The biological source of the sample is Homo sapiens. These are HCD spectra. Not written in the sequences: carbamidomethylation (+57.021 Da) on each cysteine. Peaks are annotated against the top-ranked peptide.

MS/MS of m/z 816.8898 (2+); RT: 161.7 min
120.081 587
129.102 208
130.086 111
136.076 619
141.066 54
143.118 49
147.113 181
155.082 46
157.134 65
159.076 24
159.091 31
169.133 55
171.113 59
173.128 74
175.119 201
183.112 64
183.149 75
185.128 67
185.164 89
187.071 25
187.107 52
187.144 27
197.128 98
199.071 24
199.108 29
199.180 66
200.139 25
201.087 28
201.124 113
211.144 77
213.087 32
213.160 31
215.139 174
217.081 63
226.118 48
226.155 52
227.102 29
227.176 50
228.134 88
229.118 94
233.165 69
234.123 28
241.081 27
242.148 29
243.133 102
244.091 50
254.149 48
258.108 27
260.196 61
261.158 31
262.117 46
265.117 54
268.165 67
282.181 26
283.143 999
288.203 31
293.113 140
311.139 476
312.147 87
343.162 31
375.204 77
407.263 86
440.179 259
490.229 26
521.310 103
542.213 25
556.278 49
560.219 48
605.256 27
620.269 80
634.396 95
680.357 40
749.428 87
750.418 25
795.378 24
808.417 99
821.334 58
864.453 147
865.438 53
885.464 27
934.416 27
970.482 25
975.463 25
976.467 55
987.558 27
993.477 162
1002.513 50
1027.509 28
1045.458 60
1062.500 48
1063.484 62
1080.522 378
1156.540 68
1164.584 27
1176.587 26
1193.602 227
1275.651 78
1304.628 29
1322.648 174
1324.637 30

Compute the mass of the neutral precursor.
Mass (neutral) 1631.765 Da, computed as (m/z − 1.00728) × 2.

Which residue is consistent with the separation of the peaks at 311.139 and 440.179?
The match is glutamate (E): gap 129.040, residue mass 129.043.

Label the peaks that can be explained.
- y1+, 147.113
- y2+, 260.196
- y3+, 407.263
- y4+, 521.310
- y5+, 634.396
- y6+, 749.428
- y7+, 864.453
- y8+, 993.477
- y9+, 1080.522
- y10+, 1193.602
- y11+, 1322.648
- b2+, 311.139
- b3+, 440.179
- y1-H2O+, 129.102
- y1-NH3+, 130.086
- y8-H2O+, 975.463
- y8-NH3+, 976.467
- y9-H2O+, 1062.500
- y9-NH3+, 1063.484
- y10-NH3+, 1176.587
- y11-H2O+, 1304.628
- a2+, 283.143
- internal LS-CO, 173.128
- internal LS-H2O, 183.112
- internal SE-H2O, 199.071
- internal LN-CO, 200.139
- internal LS, 201.124
- internal EL-CO, 215.139
- internal SE, 217.081
- internal LN, 228.134
- internal DL, 229.118
- internal FI-CO, 233.165
- internal NF-CO, 234.123
- internal EL, 243.133
- internal FI, 261.158
- internal NF, 262.117
- internal YE-CO, 265.117
- internal YE, 293.113
- internal DLN, 343.162
- internal LNF, 375.204
- internal DLNF, 490.229
- immonium F, 120.081
- immonium Y, 136.076

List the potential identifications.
{"FYELSEN[Deamidated]DLNFIK": "confident"}